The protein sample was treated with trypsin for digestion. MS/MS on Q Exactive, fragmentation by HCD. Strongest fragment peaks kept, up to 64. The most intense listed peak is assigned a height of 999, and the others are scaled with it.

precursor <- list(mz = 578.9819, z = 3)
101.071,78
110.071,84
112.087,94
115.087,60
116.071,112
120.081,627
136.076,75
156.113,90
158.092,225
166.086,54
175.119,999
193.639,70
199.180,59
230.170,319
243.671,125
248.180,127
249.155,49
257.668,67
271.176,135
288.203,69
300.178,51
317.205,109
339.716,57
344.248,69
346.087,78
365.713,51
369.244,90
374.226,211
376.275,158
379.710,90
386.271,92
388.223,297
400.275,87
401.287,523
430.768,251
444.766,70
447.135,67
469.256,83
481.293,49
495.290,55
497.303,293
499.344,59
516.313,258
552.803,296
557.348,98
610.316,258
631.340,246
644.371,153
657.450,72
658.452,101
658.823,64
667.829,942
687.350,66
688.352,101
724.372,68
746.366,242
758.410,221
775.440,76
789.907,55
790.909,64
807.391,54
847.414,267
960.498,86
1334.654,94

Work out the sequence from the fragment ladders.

The precursor ion (m/z 578.9819, charge 3+) has a neutral mass of 1733.924 Da.

From the C-terminus, the y series, with water plus one proton (19.018) as its origin:
y1 175.119: +156.101 = R
y2 288.203: +113.084 = L/I
y3 401.287: +113.084 = L/I
y4 516.313: +115.026 = D
y5 631.340: +115.027 = D
y6 746.366: +115.026 = D
y7 847.414: +101.048 = T
y8 960.498: +113.084 = L/I
Subtracting the last y ion from MH+: 774.43 = an unresolved gap

Series: b; read from: N-terminus; start: a proton (1.007):
b1 386.271: +385.264 = R with the terminal +229.16
b 775.440: +389.169 = an unresolved gap
b 1334.654: +559.214 = an unresolved gap
From the final b ion to the whole peptide (MH+ minus water): 382.27 = an unresolved gap

Result: (+229.16)-R{389.169}LTDDDLLR, incomplete where a mass is shown. Leu and Ile weigh the same, so both are written L.

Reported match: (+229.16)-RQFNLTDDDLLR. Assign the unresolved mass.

389.169 Da is QFN, whose residues add up to 389.170.
Whole peptide: calculated 1733.926 Da, measured 1733.924.

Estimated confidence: firm
Annotation:
y1	175.119
y2	288.203
y3	401.287
y4	516.313
y5	631.340
y6	746.366
y7	847.414
y8	960.498
b1	386.271
b1++	193.639
b2++	257.668
b4	775.440
b4++	388.223
b5++	444.766
b6++	495.290
b7++	552.803
b8++	610.316
b9	1334.654
b9++	667.829
b10++	724.372
y1-NH3	158.092
y2-NH3	271.176
b2-NH3	497.303
b2-NH3++	249.155
b3-NH3	644.371
b4-NH3	758.410
b4-NH3++	379.710
b9-H2O++	658.823
int. DDD	346.087
int. TDDD	447.135
immonium Q	101.071
immonium R-NH3	112.087
immonium F	120.081
cleaved tag	230.170